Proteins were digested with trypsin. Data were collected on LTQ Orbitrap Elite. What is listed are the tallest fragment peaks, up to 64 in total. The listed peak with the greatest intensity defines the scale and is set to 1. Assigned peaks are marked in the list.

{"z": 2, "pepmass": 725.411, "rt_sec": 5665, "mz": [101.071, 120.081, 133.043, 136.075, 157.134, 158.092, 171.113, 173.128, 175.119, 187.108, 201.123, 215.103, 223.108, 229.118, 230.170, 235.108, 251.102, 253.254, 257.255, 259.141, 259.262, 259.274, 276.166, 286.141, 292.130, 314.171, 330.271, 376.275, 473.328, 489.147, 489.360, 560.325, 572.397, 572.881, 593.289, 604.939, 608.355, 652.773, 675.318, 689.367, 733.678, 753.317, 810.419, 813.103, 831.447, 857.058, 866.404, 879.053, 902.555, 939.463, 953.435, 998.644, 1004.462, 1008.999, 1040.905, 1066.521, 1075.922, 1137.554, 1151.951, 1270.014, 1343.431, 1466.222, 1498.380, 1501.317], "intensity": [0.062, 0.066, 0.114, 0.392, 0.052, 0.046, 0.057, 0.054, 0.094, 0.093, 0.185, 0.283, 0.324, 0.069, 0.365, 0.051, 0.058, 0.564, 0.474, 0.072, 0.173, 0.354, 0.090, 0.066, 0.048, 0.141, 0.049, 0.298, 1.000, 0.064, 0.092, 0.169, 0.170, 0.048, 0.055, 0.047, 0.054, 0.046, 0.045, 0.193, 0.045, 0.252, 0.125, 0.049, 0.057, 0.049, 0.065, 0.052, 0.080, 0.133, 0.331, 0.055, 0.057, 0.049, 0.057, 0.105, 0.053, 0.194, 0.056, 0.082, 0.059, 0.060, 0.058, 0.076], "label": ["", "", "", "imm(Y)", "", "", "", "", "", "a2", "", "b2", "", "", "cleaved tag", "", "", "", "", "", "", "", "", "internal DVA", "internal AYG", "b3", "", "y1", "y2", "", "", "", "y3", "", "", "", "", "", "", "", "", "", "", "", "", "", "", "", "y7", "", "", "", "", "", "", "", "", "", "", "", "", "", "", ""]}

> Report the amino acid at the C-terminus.
That is lysine (K).

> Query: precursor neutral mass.
Mass (neutral) 1448.807 Da, computed as (m/z − 1.00728) × 2.

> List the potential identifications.
VDVAYGSSVVPK[TMT6plex]
Confidence: firm, 99%

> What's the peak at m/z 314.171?
The signal at m/z 314.171 corresponds to b3, namely the first 3 residues (VDV), charge 1+.

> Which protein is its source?
Calponin-homology (CH) domain-containing protein (MGAL_10B092334B, A0A8B6CEG0), residues 1076 to 1087.